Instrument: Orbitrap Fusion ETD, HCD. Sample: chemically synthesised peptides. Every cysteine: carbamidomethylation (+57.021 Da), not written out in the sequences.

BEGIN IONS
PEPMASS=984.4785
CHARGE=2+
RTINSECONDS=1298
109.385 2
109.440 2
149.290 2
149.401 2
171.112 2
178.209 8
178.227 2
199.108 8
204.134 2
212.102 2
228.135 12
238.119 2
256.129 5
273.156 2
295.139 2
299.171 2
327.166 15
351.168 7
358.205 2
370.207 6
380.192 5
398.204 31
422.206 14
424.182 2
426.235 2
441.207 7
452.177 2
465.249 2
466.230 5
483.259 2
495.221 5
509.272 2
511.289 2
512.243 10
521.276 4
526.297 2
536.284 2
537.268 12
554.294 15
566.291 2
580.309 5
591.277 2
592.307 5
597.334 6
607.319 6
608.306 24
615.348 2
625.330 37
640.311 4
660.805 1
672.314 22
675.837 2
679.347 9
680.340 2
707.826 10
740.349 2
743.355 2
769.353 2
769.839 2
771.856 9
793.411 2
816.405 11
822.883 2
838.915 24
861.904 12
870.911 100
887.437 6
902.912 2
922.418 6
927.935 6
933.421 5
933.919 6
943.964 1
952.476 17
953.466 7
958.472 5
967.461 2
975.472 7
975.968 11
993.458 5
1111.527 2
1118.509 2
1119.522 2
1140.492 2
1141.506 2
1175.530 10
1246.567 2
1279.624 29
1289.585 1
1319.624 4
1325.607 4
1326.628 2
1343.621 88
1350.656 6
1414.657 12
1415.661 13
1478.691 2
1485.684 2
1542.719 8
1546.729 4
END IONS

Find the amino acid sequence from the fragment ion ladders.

Precursor at m/z 984.4785 and 2+, hence neutral mass 1966.942 Da.

y ladder, read from the C-terminal end, beginning with water plus a proton (19.018):
y2 204.134: +185.116 = maybe G + K; order not shown
y3 351.168: +147.034 = M(+15.99)
y4 422.206: +71.038 = A
y5 521.276: +99.070 = V
y6 592.307: +71.031 = A
y7 679.347: +87.040 = S
y8 816.405: +137.058 = H
y9 887.437: +71.032 = A
y10 958.472: +71.035 = A
y11 1118.509: +160.037 = C(+57.02)
y12 1175.530: +57.021 = G
y13 1246.567: +71.037 = A
y14 1343.621: +97.054 = P
y15 1414.657: +71.036 = A
y16 1485.684: +71.027 = A
y17 1542.719: +57.035 = G
Step from the last y ion to MH+: 425.23 = residues not identified by this step

b ladder as read from the N-terminus, with a proton (1.007) as the base:
b2 228.135: +227.128 = maybe A + R, or L/I + N, or Q + V; order not shown
b4 426.235: +198.100 = maybe P + T; order not shown
b5 483.259: +57.024 = G
b6 554.294: +71.035 = A
b7 625.330: +71.036 = A
b9 793.411: +168.081 = maybe A + P; order not shown
b 1546.729: +753.318 = residues not identified by this step

These singly charged ions give only part of the sequence: [227.128][198.100]GAAPAGCAAHSAVAM[+15.9949][185.116].

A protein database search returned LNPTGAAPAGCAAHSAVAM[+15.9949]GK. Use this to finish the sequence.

- LN: calculated 227.127, observed 227.128
- PT: calculated 198.100, observed 198.100
- GK: calculated 185.116, observed 185.116
Its calculated mass is 1966.935 Da, and the precursor gives 1966.942.

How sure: almost certain
Identified fragments:
y(2)	204.134
y(3)	351.168
y(4)	422.206
y(5)	521.276
y(6)	592.307
y(7)	679.347
y(8)	816.405
y(9)	887.437
y(10)	958.472
y(11)	1118.509
y(12)	1175.530
y(13)	1246.567
y(14)	1343.621
y(14)++	672.314
y(15)	1414.657
y(15)++	707.826
y(16)	1485.684
y(16)++	743.355
y(17)	1542.719
y(17)++	771.856
y(19)++	870.911
y(20)++	927.935
b(2)	228.135
b(4)	426.235
b(5)	483.259
b(6)	554.294
b(7)	625.330
b(9)	793.411
b(17)	1546.729
y(4)-CH4SO	358.205
y(7)-CH4SO	615.348
y(12)-CH4SO	1111.527
y(14)-CH4SO	1279.624
y(14)-H2O	1325.607
y(14)-CH4SO++	640.311
y(15)-CH4SO	1350.656
y(15)-CH4SO++	675.837
y(19)-CH4SO++	838.915
y(19)-H2O++	861.904
b(5)-H2O	465.249
b(5)-NH3	466.230
b(6)-H2O	536.284
b(6)-NH3	537.268
b(7)-H2O	607.319
b(7)-NH3	608.306
b(11)-NH3	993.458
b(20)-NH3++	902.912
a(6)	526.297
a(7)	597.334
prec-CH4SO++	952.476
prec-H2O++	975.472
prec-NH3++	975.968
int AV	171.112
int PT	199.108
int NP	212.102
int PTG-H2O	238.119
int PTG	256.129
int PTGA	327.166
int PTGAA	398.204
y(7) iso1	680.340
y(11) iso1	1119.522
y(14)-H2O iso1	1326.628
y(15) iso1	1415.661